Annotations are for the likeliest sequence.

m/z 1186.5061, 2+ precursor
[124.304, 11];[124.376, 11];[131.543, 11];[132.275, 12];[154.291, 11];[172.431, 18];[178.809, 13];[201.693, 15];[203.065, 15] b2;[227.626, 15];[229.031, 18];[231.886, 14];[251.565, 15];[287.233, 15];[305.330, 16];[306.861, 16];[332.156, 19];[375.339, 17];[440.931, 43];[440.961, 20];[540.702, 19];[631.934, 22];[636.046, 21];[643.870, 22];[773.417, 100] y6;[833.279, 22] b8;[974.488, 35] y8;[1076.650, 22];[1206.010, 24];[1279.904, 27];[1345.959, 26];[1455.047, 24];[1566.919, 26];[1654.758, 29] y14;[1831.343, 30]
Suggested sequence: SDADDDVDFSETTSNPTWLEK (highly likely)
Modifications: none
Molecular formula: C100H146N24O43
Theoretical neutral mass: 2370.9976 Da
Mass error: +0.0 ppm
Neutral mass: 2370.998 Da
Residues whose order the peaks leave open: S1-D2, A3-V7, F9-T13, S14-N15, P16-K21

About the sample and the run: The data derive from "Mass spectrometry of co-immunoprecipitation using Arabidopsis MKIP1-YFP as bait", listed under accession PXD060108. The biological source of the sample is Arabidopsis thaliana. The digest was prepared with trypsin. Which instrument? Q Exactive. Peaks come from MaxQuant's processed lists, in which most multiply charged fragments are given as 1+.